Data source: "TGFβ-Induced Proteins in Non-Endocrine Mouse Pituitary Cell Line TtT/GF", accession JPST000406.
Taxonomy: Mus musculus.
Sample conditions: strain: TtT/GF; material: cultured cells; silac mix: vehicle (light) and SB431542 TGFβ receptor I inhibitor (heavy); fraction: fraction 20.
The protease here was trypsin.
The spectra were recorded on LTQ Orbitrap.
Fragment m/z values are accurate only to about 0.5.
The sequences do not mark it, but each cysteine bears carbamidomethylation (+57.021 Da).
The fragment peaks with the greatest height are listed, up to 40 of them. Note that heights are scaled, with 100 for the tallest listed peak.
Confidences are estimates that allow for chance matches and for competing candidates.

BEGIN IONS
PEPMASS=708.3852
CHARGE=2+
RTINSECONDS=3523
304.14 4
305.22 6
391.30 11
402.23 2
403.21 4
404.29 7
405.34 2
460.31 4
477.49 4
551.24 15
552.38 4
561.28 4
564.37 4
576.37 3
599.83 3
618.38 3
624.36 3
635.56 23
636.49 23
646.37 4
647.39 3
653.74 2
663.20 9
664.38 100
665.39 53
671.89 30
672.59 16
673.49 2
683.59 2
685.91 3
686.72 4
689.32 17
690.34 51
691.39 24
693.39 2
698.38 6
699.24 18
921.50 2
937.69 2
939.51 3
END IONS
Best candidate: TYTIANQFPLNK(+6.02)
Confidence: 25%
Observed mass: 1414.756 Da
Fragment assignments: y4 = 477.49 | y5 = 624.36 | y10^2+ = 576.37 | b6 = 664.38 | b8 = 939.51 | y4-17 = 460.31 | b6-18 = 646.37 | b8-18 = 921.50 | prec-18^2+ = 699.24 | b6 isotope = 665.39